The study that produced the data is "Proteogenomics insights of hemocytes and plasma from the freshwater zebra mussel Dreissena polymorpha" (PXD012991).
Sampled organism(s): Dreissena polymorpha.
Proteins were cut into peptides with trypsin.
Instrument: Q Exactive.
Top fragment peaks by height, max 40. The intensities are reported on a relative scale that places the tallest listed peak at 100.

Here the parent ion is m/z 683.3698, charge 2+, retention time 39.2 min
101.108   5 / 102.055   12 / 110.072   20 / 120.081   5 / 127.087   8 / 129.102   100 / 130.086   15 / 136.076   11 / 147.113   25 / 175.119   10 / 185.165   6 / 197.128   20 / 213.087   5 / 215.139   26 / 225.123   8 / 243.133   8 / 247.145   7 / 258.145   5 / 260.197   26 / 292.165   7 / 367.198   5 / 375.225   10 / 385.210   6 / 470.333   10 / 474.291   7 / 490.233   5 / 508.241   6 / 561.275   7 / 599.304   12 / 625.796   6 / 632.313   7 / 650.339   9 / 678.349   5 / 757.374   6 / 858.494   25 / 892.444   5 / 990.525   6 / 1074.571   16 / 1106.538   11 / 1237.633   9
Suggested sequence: KYSEPTSVVDLK, probability 99%
Monoisotopic mass: 1364.7187 Da
Precursor mass error: +4.6 ppm
Matched intensity: 63%
Organism: Dreissena polymorpha
Stretches of unproven order: S3-E4, P5-V8
Explained peaks:
- y1-H2O, 129.102
- y2, 260.197
- y1, 147.113
- y8, 858.494
- y10, 1074.571
- y1-NH3, 130.086
- Imm-E, 102.055
- int PTSVVD, 599.304
- b10, 1106.538
- Imm-Y, 136.076
- y3, 375.225
- y11, 1237.633
- y4, 474.291
- b2, 292.165
- b4, 508.241
- int PTSV, 385.210
- b8, 892.444
- a1, 101.108
- b4-H2O, 490.233